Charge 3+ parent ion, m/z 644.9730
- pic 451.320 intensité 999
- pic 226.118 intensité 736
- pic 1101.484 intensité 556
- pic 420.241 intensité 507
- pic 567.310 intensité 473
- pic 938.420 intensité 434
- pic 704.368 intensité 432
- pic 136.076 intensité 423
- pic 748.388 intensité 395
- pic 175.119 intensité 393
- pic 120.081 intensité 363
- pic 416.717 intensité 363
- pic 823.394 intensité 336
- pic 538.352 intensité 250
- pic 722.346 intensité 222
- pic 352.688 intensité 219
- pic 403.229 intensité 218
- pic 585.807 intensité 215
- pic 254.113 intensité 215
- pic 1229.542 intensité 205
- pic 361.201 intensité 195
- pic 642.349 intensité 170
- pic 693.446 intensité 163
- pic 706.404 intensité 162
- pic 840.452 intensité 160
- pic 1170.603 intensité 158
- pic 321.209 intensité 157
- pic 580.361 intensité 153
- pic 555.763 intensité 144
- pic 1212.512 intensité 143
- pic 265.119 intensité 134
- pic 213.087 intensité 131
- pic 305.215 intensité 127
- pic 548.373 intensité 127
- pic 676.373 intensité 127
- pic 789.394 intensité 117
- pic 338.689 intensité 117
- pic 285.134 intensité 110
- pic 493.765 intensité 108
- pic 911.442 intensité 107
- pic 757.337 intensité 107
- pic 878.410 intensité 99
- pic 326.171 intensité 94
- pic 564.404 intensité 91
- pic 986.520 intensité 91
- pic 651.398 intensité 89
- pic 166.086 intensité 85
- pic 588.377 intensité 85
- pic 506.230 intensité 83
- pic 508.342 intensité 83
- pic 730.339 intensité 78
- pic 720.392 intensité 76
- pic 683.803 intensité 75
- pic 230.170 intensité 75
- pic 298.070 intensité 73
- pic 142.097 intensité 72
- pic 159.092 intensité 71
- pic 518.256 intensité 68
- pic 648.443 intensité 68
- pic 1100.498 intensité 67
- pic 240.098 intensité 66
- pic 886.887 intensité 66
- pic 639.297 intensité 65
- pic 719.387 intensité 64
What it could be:
- (+304.21)-DFHQYDTGFDLDR - firm
Chemical formula: C80[13C]7H122N20[15N]2O28
Theoretical neutral mass: 1931.8974 Da
Bonds covered: 10 of 12
Protein: Ryanodine receptor 2 (Ryr2, E9Q401)
Protein's organism: Mus musculus
Precursor neutral mass: 1931.897 Da
Fragment matches:
120.08 imm. F
136.08 imm. Y
175.12 y(1)
285.13 internal FH
305.22 intact tag
352.69 b(3)++
403.23 y(3)
416.72 b(4)++
420.24 b(1)
518.26 y(4)
555.76 b(6)++
567.31 b(2)
639.30 p-NH3+++
676.37 a(3)
683.80 y(11)++
704.37 b(3)
722.35 y(6)
757.34 y(12)++
823.39 y(7)
938.42 y(8)
1101.48 y(9)
1212.51 y(10)-NH3
1229.54 y(10)

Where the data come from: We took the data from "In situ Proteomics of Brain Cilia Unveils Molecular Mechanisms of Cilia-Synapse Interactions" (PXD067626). The sample was taken from Mus musculus. Recorded for this sample: extract: streptavidin-enriched biotinylated proteins; fraction: fraction 3. Proteins were subjected to digestion with trypsin. The spectra were recorded with HCD fragmentation.